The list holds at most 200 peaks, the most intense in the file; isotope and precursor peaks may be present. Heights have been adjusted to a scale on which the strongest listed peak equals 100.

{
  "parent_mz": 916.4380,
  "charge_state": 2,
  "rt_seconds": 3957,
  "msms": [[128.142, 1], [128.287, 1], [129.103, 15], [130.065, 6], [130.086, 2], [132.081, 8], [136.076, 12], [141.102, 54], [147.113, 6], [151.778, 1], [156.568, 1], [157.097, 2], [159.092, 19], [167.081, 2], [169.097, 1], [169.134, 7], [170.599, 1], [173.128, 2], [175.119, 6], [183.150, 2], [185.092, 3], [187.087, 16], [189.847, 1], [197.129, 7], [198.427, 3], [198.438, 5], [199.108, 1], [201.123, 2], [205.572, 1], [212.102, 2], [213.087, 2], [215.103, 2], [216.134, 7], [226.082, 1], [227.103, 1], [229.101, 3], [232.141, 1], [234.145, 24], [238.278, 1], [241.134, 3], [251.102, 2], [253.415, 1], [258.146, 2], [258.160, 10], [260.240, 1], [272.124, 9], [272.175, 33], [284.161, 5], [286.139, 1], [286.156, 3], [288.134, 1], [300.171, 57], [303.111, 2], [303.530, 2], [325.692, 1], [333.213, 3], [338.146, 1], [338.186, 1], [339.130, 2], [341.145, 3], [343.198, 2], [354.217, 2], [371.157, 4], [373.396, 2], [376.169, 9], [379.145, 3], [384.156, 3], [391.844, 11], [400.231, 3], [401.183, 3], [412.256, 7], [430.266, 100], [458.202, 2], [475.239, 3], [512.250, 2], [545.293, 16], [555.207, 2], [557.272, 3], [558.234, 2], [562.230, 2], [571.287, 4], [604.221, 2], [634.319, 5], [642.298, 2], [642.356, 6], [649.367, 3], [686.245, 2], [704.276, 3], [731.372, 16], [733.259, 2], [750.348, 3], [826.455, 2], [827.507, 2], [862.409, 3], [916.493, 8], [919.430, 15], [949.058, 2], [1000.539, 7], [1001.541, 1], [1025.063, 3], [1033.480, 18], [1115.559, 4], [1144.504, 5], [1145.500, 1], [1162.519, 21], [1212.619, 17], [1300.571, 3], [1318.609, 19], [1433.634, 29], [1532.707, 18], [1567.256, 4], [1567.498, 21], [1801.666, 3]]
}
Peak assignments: 147.11: y1, 234.15: y2, 333.21: y3, 430.27: y4, 545.29: y5, 731.37: y6, 862.41: y7, 919.43: y8, 1033.48: y9, 1162.52: y10, 1318.61: y12, 1433.63: y13, 1532.71: y14, 300.17: b2, 571.29: b5, 129.10: y1-H2O, 130.09: y1-NH3, 216.13: y2-H2O, 412.26: y4-H2O, 1144.50: y10-H2O, 272.18: a2, 157.10: internal GV, 169.13: internal PV-CO, 185.09: internal DP-CO, 197.13: internal PV, 213.09: internal DP, 215.10: internal VD, 258.16: internal WV-CO, 272.12: internal VDG, 284.16: internal PVS, 286.14: internal GVE, 286.16: internal WV, 303.11: internal NGM, 401.18: internal WVD, 458.20: internal WVDG, 159.09: W immonium, 1145.50: y10-H2O isotope
First choice: IWVDGVENGMWDPVSK (almost certain, 99%)
Error: +0.2 ppm
Backbone bonds with an ion: 14 of 15
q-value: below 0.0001
Protein: Asparagine--tRNA ligase, cytoplasmic (G4LWW1)
Position in protein: 43-58
Taxon: Schistosoma mansoni
Neutral mass: 1830.861 Da
Stretches of unproven order: I1-W2

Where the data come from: Source species: Schistosoma mansoni. Experimental condition: material: esophageal fragment; time: adult, 45 days after mouse infection. Proteins were cut into peptides with trypsin.